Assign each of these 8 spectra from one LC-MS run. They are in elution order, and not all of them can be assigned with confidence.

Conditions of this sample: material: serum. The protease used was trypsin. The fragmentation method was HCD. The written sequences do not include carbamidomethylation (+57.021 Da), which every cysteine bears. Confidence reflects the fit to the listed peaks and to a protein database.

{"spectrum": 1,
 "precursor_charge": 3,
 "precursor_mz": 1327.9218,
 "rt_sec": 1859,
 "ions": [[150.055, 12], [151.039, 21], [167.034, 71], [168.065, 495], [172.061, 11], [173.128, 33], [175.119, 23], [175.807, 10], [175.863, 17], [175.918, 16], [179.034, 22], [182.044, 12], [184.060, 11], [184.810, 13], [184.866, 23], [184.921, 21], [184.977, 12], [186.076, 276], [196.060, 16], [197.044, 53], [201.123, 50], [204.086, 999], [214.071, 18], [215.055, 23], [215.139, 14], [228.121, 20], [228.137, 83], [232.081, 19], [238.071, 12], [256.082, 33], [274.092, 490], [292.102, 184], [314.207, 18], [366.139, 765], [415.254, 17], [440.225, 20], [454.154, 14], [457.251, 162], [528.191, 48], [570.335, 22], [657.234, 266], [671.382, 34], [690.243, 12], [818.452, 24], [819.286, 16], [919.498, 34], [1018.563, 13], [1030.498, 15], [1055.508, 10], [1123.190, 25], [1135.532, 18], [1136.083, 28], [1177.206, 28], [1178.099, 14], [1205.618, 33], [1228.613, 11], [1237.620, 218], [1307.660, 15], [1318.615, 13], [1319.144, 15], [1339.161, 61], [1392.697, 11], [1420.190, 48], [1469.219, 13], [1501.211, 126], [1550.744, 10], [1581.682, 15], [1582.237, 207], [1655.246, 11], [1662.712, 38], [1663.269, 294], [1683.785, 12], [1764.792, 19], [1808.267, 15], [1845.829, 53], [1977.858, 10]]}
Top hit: TVLTPATNHM(+15.99)GN(+1710.60)VTFTIPANR
Posterior probability: 0.90
Modifications: oxidation on M10 and an N-glycan of composition HexNAc3Hex5NeuAc1 on N12 | Molecular formula: C163H265N33O79S | Error: -0.5 ppm | Explained intensity: 78% | Bond coverage: 10 of 20
Ions assigned: 168.07: oxonium HexNAc-2H2O, 173.13: a2, 175.12: y1, 186.08: oxonium HexNAc-H2O, 201.12: b2, 204.09: oxonium HexNAc, 215.14: LT internal, 274.09: oxonium NeuAc-H2O, 292.10: oxonium NeuAc, 314.21: b3, 366.14: oxonium HexHexNAc, 415.25: b4, 440.23: y4-NH3, 457.25: y4, 528.19: oxonium Hex2HexNAc, 570.34: y5, 657.23: oxonium HexHexNAcNeuAc, 671.38: y6, 818.45: y7, 919.50: y8, 1018.56: y9, 1136.08: Y0²⁺, 1237.62: Y1²⁺, 1339.16: Y2²⁺, 1420.19: Y3²⁺, 1501.21: Y4²⁺, 1582.24: Y5²⁺

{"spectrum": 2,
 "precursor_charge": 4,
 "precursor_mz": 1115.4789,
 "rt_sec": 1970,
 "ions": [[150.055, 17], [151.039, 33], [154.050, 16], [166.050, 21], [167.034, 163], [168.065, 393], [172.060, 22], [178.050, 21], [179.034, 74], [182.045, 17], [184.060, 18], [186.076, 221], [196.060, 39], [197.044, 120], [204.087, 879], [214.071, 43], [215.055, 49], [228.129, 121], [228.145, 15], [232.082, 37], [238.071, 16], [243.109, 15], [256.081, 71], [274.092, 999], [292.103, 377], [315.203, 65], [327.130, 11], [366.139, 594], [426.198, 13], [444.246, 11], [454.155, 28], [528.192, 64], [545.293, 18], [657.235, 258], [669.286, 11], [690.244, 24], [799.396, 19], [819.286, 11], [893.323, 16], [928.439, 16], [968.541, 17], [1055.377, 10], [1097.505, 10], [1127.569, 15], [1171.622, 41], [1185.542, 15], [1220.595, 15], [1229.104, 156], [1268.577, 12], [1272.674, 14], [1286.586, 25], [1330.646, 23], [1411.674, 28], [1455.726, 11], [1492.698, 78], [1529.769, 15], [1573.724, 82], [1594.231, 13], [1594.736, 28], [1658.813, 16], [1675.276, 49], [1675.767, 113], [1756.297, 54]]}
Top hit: ADGTVNQIEGEATPVN(+2204.77)LTEPAK
Posterior probability: 0.90
Modifications: an N-glycan of composition HexNAc4Hex5NeuAc2 on N16 | Molecular formula: C179H292N32O98 | Error: +0.4 ppm | Explained intensity: 76% | Bond coverage: 7 of 21
Ions assigned: 168.07: oxonium HexNAc-2H2O, 186.08: oxonium HexNAc-H2O, 204.09: oxonium HexNAc, 243.11: NQ internal, 274.09: oxonium NeuAc-H2O, 292.10: oxonium NeuAc, 315.20: y3, 327.13: b4-H2O, 366.14: oxonium HexHexNAc, 426.20: b5-H2O, 444.25: y4, 528.19: oxonium Hex2HexNAc, 545.29: y5, 657.24: oxonium HexHexNAcNeuAc, 669.29: b7-NH3, 799.40: b8, 928.44: b9, 968.54: y9, 1127.57: Y0²⁺, 1185.54: b12, 1229.10: Y1²⁺, 1268.58: b13-H2O, 1286.59: b13, 1330.65: Y2²⁺, 1411.67: Y3²⁺, 1455.73: y14, 1492.70: Y4²⁺, 1573.72: Y5²⁺

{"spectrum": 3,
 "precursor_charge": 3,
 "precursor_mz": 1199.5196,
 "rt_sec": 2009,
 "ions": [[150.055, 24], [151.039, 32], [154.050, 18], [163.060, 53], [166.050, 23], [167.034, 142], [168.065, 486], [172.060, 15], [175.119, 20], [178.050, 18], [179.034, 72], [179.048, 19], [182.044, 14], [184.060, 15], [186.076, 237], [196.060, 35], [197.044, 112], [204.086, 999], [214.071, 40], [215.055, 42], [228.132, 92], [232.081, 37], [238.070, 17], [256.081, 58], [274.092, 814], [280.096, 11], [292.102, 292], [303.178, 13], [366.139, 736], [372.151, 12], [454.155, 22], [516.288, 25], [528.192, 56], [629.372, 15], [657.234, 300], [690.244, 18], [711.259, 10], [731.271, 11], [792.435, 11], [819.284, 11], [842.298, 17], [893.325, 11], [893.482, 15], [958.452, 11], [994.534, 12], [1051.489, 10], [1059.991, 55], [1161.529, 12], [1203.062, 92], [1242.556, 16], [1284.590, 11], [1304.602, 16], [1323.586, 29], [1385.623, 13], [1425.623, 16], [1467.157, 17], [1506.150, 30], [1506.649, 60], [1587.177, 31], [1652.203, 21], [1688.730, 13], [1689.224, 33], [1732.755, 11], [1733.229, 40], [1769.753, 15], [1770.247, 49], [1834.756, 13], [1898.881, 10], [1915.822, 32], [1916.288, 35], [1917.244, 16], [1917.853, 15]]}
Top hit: QDQCIYNTTYLNVQR, glycosylated (about 1679 Da of glycan, composition uncertain), taking the precursor as the M+2 isotope peak
Posterior probability: 0.90
Ions assigned: 168.07: oxonium HexNAc-2H2O, 175.12: y1, 186.08: oxonium HexNAc-H2O, 204.09: oxonium HexNAc, 228.13: LN internal, 274.09: oxonium NeuAc-H2O, 292.10: oxonium NeuAc, 303.18: y2, 366.14: oxonium HexHexNAc, 372.15: b3, 516.29: y4, 528.19: oxonium Hex2HexNAc, 629.37: y5, 657.23: oxonium HexHexNAcNeuAc, 792.44: y6, 893.48: y7, 958.45: Y0²⁺, 994.53: y8, 1059.99: Y1²⁺, 1161.53: Y2²⁺, 1242.56: Y3²⁺, 1323.59: Y4²⁺

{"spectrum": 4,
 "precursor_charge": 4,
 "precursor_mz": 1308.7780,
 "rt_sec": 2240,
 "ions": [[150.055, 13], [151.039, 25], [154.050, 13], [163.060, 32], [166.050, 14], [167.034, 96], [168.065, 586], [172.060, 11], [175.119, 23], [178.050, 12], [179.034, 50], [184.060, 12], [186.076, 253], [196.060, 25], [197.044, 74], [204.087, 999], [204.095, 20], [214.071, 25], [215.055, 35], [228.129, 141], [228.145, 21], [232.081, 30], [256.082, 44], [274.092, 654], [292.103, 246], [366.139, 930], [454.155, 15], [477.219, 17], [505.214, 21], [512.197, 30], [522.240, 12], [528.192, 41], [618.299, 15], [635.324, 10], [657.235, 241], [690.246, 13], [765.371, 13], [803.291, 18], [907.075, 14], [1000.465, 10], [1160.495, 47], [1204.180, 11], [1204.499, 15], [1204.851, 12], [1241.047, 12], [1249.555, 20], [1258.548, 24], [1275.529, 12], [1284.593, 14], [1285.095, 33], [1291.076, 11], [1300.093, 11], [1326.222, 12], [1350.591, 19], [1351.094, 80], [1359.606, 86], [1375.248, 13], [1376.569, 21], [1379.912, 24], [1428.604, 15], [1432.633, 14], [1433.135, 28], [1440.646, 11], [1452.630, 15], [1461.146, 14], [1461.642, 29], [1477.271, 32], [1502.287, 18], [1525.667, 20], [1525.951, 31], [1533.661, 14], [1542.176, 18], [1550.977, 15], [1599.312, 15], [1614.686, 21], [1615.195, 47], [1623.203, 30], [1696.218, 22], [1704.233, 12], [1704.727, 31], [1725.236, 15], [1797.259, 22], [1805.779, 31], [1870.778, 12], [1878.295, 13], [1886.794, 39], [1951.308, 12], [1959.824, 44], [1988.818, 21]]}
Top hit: not identified

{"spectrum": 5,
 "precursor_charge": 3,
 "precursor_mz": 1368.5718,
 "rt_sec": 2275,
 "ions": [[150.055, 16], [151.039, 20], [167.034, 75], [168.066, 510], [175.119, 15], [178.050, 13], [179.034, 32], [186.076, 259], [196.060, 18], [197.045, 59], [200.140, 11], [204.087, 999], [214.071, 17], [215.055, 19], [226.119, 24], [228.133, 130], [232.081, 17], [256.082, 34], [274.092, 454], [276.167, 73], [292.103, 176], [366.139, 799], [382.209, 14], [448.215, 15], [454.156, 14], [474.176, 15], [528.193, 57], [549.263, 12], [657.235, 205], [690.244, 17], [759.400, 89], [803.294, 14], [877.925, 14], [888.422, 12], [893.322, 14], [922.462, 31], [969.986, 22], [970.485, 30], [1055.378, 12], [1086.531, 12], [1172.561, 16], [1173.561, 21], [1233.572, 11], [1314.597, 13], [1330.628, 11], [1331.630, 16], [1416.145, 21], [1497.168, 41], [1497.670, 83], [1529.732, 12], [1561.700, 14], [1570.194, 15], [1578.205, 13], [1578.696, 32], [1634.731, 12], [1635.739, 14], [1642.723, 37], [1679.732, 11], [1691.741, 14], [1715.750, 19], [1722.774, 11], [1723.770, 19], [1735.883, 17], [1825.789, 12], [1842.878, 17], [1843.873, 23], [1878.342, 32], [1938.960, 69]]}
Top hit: unknown

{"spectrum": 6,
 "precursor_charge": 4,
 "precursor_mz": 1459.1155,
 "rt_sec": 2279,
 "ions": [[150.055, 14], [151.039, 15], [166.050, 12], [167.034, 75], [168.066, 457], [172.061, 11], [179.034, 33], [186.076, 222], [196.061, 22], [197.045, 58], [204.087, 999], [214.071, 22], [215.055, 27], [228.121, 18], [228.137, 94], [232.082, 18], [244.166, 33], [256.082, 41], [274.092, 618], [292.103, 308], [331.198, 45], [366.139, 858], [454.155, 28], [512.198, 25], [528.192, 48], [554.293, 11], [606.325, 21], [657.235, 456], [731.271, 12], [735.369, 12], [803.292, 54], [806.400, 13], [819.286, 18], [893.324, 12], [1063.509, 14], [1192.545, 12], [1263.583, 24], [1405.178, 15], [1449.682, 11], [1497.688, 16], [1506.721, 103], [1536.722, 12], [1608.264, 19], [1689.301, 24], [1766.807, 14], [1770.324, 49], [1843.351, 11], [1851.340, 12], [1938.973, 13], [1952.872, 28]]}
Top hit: LPTQNITFQTESSVAEQEAEFQSPK, glycosylated (about 3024 Da of glycan, composition uncertain)
Posterior probability: 0.90
Ions assigned: 168.07: oxonium HexNAc-2H2O, 186.08: oxonium HexNAc-H2O, 204.09: oxonium HexNAc, 244.17: y2, 274.09: oxonium NeuAc-H2O, 292.10: oxonium NeuAc, 331.20: y3, 366.14: oxonium HexHexNAc, 512.20: oxonium HexHexNAcFuc, 528.19: oxonium Hex2HexNAc, 554.29: b5, 606.33: y5, 657.24: oxonium HexHexNAcNeuAc, 735.37: y6, 806.40: y7, 1063.51: y9, 1192.55: y10, 1263.58: y11, 1405.18: Y0²⁺, 1449.68: y13, 1506.72: Y1²⁺, 1536.72: y14, 1608.26: Y2²⁺, 1689.30: Y3²⁺, 1766.81: y16, 1770.32: Y4²⁺, 1851.34: Y5²⁺

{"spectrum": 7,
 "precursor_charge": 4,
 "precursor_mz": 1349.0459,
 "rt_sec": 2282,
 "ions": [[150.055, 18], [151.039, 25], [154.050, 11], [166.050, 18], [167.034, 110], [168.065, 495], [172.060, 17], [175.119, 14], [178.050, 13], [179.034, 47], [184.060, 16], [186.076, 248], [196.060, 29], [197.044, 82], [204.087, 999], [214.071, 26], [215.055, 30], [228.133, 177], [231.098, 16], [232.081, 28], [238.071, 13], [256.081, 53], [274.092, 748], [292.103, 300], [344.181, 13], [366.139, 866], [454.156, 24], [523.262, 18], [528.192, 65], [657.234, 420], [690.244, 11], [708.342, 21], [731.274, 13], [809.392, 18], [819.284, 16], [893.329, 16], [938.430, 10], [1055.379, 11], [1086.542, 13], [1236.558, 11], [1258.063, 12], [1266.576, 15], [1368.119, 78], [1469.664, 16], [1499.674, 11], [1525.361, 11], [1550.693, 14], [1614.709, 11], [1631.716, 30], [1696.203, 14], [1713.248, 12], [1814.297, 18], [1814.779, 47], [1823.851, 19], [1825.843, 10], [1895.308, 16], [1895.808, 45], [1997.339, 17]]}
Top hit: TELFSSSCPGGIMLN(+2861.00)ETGQGYQR
Posterior probability: 0.90
Modifications: an N-glycan of composition HexNAc5Hex6NeuAc3 on N15 | Molecular formula: C215H342N38O117S2 | Error: +2.3 ppm | Explained intensity: 84% | Bond coverage: 8 of 22
Ions assigned: 168.07: oxonium HexNAc-2H2O, 175.12: y1, 186.08: oxonium HexNAc-H2O, 204.09: oxonium HexNAc, 228.13: LN internal, 231.10: b2, 274.09: oxonium NeuAc-H2O, 292.10: oxonium NeuAc, 344.18: b3, 366.14: oxonium HexHexNAc, 523.26: y4, 528.19: oxonium Hex2HexNAc, 657.23: oxonium HexHexNAcNeuAc, 708.34: y6, 809.39: y7, 938.43: y8, 1236.56: b12, 1266.58: Y0²⁺, 1368.12: Y1²⁺, 1469.66: Y2²⁺, 1550.69: Y3²⁺, 1631.72: Y4²⁺

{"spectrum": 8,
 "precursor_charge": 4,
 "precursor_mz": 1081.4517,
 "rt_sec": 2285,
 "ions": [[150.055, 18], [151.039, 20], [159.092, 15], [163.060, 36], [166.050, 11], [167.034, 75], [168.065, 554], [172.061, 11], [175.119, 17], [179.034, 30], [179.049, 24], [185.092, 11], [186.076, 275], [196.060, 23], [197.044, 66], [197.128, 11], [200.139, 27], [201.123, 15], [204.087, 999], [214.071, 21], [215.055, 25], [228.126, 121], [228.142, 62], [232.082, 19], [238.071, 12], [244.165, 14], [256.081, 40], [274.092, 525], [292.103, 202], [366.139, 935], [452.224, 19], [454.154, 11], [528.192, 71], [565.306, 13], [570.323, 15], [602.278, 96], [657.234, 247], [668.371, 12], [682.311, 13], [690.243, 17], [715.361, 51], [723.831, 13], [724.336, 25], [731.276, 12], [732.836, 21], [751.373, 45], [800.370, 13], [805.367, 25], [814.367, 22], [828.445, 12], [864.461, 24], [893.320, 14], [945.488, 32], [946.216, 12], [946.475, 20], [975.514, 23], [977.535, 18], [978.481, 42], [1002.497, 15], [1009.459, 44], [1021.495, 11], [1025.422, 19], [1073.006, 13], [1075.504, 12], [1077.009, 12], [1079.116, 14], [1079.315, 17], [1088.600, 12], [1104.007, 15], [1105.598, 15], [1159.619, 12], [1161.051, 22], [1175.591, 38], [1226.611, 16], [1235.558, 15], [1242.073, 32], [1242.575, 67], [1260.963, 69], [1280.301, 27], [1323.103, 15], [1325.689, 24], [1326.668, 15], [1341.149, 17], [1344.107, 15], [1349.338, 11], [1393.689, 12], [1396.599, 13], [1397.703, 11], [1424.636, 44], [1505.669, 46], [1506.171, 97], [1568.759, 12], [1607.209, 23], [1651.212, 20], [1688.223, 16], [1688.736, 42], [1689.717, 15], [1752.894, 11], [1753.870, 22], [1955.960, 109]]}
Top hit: YTGN(+2569.90)ASALFILPDQDK
Posterior probability: 0.90
Modifications: an N-glycan of composition HexNAc5Hex6NeuAc2 on N4 | Molecular formula: C177H280N26O97 | Error: +0.0 ppm | Explained intensity: 69% | Bond coverage: 5 of 15
Ions assigned: 168.07: oxonium HexNAc-2H2O, 186.08: oxonium HexNAc-H2O, 204.09: oxonium HexNAc, 274.09: oxonium NeuAc-H2O, 292.10: oxonium NeuAc, 366.14: oxonium HexHexNAc, 528.19: oxonium Hex2HexNAc, 602.28: y5, 657.23: oxonium HexHexNAcNeuAc, 715.36: y6, 828.45: y7, 975.51: y8, 978.48: Y1²⁺, 1021.50: b10-NH3, 1088.60: y9, 1161.05: Y3²⁺, 1242.07: Y4²⁺, 1242.58: Y4²⁺ 13C, 1323.10: Y5²⁺, 1955.96: Y1